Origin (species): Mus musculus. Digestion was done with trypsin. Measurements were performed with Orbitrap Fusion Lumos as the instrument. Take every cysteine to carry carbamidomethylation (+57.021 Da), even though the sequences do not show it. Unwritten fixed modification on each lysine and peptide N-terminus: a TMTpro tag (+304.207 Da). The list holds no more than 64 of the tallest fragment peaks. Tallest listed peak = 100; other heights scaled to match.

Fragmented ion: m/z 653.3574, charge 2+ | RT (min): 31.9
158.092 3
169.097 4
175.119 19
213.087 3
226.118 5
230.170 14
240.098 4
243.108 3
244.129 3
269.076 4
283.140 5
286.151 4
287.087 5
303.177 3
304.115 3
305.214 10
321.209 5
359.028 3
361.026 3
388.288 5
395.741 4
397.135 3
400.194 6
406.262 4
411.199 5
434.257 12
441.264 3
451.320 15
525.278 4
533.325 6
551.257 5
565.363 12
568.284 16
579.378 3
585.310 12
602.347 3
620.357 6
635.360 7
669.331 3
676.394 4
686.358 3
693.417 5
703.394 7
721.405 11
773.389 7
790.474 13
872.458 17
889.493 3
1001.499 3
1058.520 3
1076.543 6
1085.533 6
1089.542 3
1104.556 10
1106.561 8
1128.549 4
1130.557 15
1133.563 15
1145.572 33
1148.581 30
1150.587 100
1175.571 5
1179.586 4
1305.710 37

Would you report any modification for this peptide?
Negative.

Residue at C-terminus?
Arginine (R).

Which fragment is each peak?
158.092 (y1-NH3); 175.119 (y1); 283.140 (internal PAN); 286.151 (y2-NH3); 303.177 (y2); 305.214 (cleaved tag); 400.194 (y3-NH3); 406.262 (a1); 411.199 (internal PANQ); 434.257 (b1); 533.325 (b2); 568.284 (y5-NH3); 585.310 (y5); 602.347 (b3-H2O); 620.357 (b3); 669.331 (y6-NH3); 686.358 (y6); 703.394 (b4-H2O); 721.405 (b4); 773.389 (y7); 872.458 (y8); 889.493 (b6); 1305.710 (precursor)

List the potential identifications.
EVSTPANQR
Confidence: very high

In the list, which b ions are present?
b1, b2, b3, b4 and b6.